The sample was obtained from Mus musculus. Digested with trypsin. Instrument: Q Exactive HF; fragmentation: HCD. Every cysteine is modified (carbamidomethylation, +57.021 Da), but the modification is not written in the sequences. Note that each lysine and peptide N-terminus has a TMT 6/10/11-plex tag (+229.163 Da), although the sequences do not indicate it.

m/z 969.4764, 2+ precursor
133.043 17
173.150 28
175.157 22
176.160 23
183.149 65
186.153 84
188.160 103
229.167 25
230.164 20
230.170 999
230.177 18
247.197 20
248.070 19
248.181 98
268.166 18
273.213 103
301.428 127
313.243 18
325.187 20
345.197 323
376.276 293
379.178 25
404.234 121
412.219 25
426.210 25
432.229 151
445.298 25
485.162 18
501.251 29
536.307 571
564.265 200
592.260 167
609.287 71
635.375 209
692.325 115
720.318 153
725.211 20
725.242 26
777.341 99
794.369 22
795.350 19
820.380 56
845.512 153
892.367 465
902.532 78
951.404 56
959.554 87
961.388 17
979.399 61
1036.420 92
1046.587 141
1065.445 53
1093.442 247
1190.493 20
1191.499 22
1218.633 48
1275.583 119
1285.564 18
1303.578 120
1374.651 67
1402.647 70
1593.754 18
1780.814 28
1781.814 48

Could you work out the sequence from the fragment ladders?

Precursor m/z 969.4764, charge 2+, neutral mass 1936.938 Da.

Reading from the C-terminal end, the y series starts at water plus a proton (19.018):
y1 376.276: +357.258 = K(+229.16)
y2 536.307: +160.031 = C(+57.02)
y3 635.375: +99.068 = V
y5 845.512: +210.137 = tentatively L/I + P, order unknown
y6 902.532: +57.020 = G
y7 959.554: +57.022 = G
y8 1046.587: +87.033 = S
y10 1218.633: +172.046 = tentatively D + G, order unknown
y(n) 1593.754: +375.121 = residues left unassigned
From the last y ion up to MH+: 344.19 = D with the terminal +229.16

The b series is read from the N-terminus and starts from a proton (1.007):
b1 345.197: +344.190 = D with the terminal +229.16
b2 432.229: +87.032 = S
b3 592.260: +160.031 = C(+57.02)
b4 720.318: +128.058 = Q
b5 777.341: +57.023 = G
b6 892.367: +115.026 = D
b7 979.399: +87.032 = S
b8 1036.420: +57.021 = G
b9 1093.442: +57.022 = G
b10 1190.493: +97.051 = P
b11 1303.578: +113.085 = L/I
b12 1402.647: +99.069 = V
Last b ion to MH+ minus water: 517.29 = tentatively C(+57.02) + K(+229.16), order unknown

Matched peptide: DSCQGDSGGPLVCK. Calculated mass: 1936.939 Da. The masses do not tell L from I, so that choice is not read from the ladders.

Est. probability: 0.99
Assigned peaks:
376.276  y1
536.307  y2
635.375  y3
845.512  y5
902.532  y6
959.554  y7
1046.587  y8
1218.633  y10
1593.754  y13
345.197  b1
432.229  b2
592.260  b3
720.318  b4
777.341  b5
892.367  b6
979.399  b7
1036.420  b8
1093.442  b9
1190.493  b10
1303.578  b11
1402.647  b12
961.388  b7-18
1285.564  b11-18
404.234  a2
564.265  a3
692.325  a4
951.404  a7
1065.445  a9
1275.583  a11
1374.651  a12
248.070  internal SC
268.166  internal GPL
325.187  internal GGPL
133.043  imm(C(cam))
230.170  intact tag
1191.499  b10 iso1